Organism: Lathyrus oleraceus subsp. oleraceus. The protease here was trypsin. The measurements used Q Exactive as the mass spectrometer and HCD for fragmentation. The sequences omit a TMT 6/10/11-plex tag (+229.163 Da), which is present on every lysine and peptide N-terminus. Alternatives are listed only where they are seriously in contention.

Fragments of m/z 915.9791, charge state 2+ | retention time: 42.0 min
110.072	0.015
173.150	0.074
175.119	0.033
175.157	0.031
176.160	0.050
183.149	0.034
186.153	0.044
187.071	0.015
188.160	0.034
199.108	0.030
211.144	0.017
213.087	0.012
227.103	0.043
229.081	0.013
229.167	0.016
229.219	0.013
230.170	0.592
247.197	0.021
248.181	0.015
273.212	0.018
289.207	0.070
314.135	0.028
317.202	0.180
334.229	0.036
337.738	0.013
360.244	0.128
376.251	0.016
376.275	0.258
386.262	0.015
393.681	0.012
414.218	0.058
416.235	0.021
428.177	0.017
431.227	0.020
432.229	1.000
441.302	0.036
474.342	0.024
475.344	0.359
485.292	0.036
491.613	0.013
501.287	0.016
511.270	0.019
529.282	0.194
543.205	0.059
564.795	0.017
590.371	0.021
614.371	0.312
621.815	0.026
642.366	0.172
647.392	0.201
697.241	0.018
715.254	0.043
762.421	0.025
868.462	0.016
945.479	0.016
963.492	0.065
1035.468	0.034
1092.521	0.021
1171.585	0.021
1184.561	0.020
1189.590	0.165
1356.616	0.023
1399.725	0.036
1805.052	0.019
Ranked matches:
1. SDPIPESNDGDVK 0.99
Modified residues: only the fixed ones | Calculated monoisotopic mass: 1829.9413 Da | Precursor mass error: +1.3 ppm | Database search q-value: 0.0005 | Taxon: Pisum sativum | Measured neutral mass: 1829.944 Da
Matched peaks: [(432.229, "b2+"), (230.170, "tag ion"), (475.344, "y2+"), (614.371, "a4+"), (376.275, "y1+"), (647.392, "y4+"), (529.282, "b3+"), (317.202, "b1+"), (642.366, "b4+"), (1189.590, "y9+"), (289.207, "a1+"), (963.492, "y7+"), (543.205, "internal PESND"), (414.218, "b2-H2O+"), (227.103, "internal PE"), (1399.725, "y11+"), (183.149, "internal PI-CO"), (199.108, "internal PE-CO"), (314.135, "internal PES"), (762.421, "y5+"), (1356.616, "b11+"), (1171.585, "y9-H2O+"), (590.371, "y3+"), (1184.561, "b9+"), (511.270, "b3-H2O+"), (428.177, "internal PESN"), (211.144, "internal PI"), (501.287, "a3+"), (868.462, "b6+"), (945.479, "y7-H2O+"), (213.087, "internal DP")]